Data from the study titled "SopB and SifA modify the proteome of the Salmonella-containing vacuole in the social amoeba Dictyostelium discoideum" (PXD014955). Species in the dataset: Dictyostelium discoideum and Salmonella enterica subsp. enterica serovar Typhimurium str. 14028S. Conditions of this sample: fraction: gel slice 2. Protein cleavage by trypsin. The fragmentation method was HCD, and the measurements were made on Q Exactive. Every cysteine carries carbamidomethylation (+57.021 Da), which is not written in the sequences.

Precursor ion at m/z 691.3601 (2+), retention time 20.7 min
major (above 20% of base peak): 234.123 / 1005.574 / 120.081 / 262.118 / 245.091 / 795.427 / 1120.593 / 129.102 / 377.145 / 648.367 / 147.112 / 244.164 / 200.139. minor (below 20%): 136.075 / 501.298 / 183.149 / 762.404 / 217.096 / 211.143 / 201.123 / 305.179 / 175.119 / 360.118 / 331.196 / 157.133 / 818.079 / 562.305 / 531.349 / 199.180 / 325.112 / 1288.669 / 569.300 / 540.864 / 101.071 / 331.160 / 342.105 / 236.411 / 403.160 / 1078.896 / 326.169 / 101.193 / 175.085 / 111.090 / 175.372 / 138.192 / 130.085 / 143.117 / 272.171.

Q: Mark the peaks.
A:
m/z 120.081: imm F
m/z 129.102: y1-H2O
m/z 130.085: y1-NH3
m/z 147.112: y1
m/z 183.149: int(PL-CO)
m/z 201.123: int(IS)
m/z 211.143: int(PL)
m/z 234.123: a2
m/z 244.164: y2
m/z 245.091: b2-NH3
m/z 262.118: b2
m/z 326.169: int(DPL)
m/z 331.196: y3
m/z 360.118: b3-NH3
m/z 377.145: b3
m/z 501.298: y5
m/z 648.367: y6
m/z 795.427: y7
m/z 1005.574: y9
m/z 1120.593: y10

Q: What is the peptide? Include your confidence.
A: NFDPLFFGISPK (confident)